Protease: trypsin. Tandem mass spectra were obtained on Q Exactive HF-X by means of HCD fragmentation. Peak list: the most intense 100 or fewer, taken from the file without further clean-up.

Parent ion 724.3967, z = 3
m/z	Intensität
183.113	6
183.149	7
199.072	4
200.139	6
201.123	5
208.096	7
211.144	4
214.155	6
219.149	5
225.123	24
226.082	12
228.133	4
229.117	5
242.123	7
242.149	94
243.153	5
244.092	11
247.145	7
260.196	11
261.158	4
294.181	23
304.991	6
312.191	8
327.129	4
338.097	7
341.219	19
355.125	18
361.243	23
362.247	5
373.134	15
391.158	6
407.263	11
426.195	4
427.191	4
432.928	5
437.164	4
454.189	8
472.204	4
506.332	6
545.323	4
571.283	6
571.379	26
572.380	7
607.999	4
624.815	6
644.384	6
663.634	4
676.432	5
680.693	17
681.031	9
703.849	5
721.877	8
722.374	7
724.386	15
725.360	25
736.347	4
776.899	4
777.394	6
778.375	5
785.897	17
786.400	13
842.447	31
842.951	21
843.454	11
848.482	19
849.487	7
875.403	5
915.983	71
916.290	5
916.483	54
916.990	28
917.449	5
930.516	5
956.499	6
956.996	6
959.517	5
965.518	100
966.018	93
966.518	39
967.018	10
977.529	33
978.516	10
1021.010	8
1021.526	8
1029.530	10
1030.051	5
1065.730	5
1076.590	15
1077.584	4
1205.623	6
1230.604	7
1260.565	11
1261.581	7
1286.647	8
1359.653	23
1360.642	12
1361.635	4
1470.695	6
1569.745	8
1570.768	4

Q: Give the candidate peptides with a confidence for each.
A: {"IQVFLQRPGSDTEEPITLK": "99%"}

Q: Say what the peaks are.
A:
ion	m/z
PI-CO internal	183.149
QV-CO internal	200.139
PI internal	211.144
a2	214.155
VF-CO internal	219.149
b2-NH3	225.123
QV internal	228.133
b2	242.149
b2 isotope	243.153
VF internal	247.145
y2	260.196
FL internal	261.158
PIT-H2O internal	294.181
PIT internal	312.191
b3	341.219
y3	361.243
y3 isotope	362.247
y5	571.379
y5 isotope	572.380
y13++	721.877
y13++ isotope	722.374
y14-H2O++	776.899
y14-NH3++	777.394
y14++	785.897
y14++ isotope	786.400
y15++	842.447
y15++ isotope	842.951
y15++ 2nd isotope	843.454
y16++	915.983
y16++ isotope	916.483
y16++ 2nd isotope	916.990
y8	930.516
b17++	956.499
b17++ isotope	956.996
y17++	965.518
y17++ isotope	966.018
y17++ 2nd isotope	966.518
y17++ 3rd isotope	967.018
y12	1286.647

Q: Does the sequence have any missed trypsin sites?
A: No missed sites.

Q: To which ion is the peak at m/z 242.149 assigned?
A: Ion b2 is the peak at m/z 242.149: the first 2 residues (IQ), charge 1+.